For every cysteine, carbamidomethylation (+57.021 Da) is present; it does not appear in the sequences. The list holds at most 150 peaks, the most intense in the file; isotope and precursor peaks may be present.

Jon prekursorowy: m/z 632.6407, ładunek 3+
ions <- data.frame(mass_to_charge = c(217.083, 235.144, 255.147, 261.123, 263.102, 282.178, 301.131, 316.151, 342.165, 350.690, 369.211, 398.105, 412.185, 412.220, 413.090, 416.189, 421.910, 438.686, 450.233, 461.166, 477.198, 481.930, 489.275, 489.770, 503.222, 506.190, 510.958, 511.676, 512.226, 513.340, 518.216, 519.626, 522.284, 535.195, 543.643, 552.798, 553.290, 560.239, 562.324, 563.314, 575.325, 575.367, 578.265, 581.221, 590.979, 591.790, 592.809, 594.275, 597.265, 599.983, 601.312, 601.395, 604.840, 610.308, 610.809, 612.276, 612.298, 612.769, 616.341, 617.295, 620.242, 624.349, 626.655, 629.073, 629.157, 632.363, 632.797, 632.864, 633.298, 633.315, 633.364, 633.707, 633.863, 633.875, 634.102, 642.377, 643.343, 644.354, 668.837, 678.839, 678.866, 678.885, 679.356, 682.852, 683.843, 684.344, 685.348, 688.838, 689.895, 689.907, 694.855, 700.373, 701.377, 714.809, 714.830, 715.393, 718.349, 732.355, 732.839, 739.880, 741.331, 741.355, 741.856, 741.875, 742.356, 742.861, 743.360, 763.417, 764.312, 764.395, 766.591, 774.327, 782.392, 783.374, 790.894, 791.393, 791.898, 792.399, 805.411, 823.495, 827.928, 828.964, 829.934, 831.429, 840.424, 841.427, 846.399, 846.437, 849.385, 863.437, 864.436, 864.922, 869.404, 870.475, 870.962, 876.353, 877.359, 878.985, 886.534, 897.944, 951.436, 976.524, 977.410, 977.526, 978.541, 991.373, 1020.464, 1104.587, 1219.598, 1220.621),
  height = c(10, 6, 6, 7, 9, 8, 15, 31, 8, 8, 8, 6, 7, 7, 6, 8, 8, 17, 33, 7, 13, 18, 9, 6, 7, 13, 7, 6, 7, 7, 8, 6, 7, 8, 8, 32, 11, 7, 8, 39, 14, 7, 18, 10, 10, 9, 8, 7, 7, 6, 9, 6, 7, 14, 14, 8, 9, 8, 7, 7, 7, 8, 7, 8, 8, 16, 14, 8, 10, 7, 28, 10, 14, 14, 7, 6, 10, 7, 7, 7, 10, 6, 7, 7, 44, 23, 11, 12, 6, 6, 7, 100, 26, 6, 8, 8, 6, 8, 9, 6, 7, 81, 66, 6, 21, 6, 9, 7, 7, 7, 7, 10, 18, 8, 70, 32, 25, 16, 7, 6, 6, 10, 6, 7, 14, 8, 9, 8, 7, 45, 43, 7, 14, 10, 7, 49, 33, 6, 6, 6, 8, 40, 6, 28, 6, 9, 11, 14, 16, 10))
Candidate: TDVVDFDGALYHITSSR (99%)
Molecular formula: C83H126N22O29
Theoretical neutral mass: 1894.9061 Da
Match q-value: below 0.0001
Measured neutral mass: 1894.900 Da
Stretches of unproven order: G8-A9, T14-R17
Ions assigned:
| m/z | ion |
|---|---|
| 450.23 | y4 |
| 563.31 | y5 |
| 700.37 | y6 |
| 350.69 | y6^2 |
| 863.44 | y7 |
| 976.52 | y8 |
| 1104.59 | y10 |
| 552.80 | y10^2 |
| 1219.60 | y11 |
| 610.31 | y11^2 |
| 683.84 | y12^2 |
| 741.36 | y13^2 |
| 790.89 | y14^2 |
| 840.42 | y15^2 |
| 897.94 | y16^2 |
| 217.08 | b2 |
| 316.15 | b3 |
| 846.40 | y7-NH3 |
| 601.31 | y11-H2O^2 |
| 732.36 | y13-H2O^2 |
| 732.84 | y13-NH3^2 |
| 831.43 | y15-H2O^2 |
| 774.33 | b7-H2O |
| 263.10 | internal-DF |
| 301.13 | internal-YH |
| 477.20 | internal-VDFD |
| 610.81 | y11^2 M+1 |
| 684.34 | y12^2 M+1 |
| 701.38 | y6 M+1 |
| 741.86 | y13^2 M+1 |
| 742.36 | y13^2 M+2 |
| 742.86 | y13^2 M+3 |
| 791.39 | y14^2 M+1 |
| 791.90 | y14^2 M+2 |
| 792.40 | y14^2 M+3 |
| 864.44 | y7 M+1 |
| 977.53 | y8 M+1 |

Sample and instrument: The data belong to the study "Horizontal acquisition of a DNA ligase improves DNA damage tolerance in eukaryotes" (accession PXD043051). Species sampled: Adineta vaga. The sample: material: whole animal soluble protein extract. The digesting enzyme was trypsin. MS instrument: timsTOF Pro.